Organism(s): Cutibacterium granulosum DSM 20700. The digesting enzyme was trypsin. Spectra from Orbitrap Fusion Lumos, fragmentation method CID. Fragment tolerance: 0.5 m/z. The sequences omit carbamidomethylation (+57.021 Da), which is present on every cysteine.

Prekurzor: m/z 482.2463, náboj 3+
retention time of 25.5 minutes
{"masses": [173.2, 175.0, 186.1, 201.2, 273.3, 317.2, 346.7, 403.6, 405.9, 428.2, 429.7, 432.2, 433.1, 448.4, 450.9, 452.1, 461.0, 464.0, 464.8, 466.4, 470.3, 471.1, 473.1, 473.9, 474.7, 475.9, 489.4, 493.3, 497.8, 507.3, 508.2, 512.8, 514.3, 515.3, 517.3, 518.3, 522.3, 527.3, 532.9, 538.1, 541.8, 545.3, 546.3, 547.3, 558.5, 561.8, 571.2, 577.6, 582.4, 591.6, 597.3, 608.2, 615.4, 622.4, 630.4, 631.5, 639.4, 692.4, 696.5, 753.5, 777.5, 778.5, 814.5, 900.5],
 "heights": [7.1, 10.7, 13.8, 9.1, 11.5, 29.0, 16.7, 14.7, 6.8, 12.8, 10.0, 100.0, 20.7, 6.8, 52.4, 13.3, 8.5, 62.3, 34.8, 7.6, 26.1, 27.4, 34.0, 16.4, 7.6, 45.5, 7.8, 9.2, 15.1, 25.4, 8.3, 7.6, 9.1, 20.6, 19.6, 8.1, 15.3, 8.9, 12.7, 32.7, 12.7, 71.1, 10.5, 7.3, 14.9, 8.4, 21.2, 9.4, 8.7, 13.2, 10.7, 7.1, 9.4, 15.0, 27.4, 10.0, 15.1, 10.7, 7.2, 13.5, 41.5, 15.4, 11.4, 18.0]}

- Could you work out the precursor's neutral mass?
  1443.717 Da [(m/z − 1.00728) × 3].

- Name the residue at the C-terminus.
  It is arginine (R).

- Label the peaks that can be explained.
  175.0 is y1 | 273.3 is y5++ | 317.2 is y3 | 346.7 is y6++ | 403.6 is y8++ | 432.2 is y4 | 433.1 is y4 13C | 450.9 is b9++ | 497.8 is y10++ | 507.3 is b10++ | 527.3 is y5-H2O | 545.3 is y5 | 546.3 is y5 13C | 639.4 is b6 | 692.4 is y6 | 696.5 is b7 | 753.5 is b8 | 900.5 is b9

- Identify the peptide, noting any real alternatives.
  #1 THVLSTGGM(+15.99)LDAAR (secure)

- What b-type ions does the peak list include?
  b6, b7, b8, b9 and b10.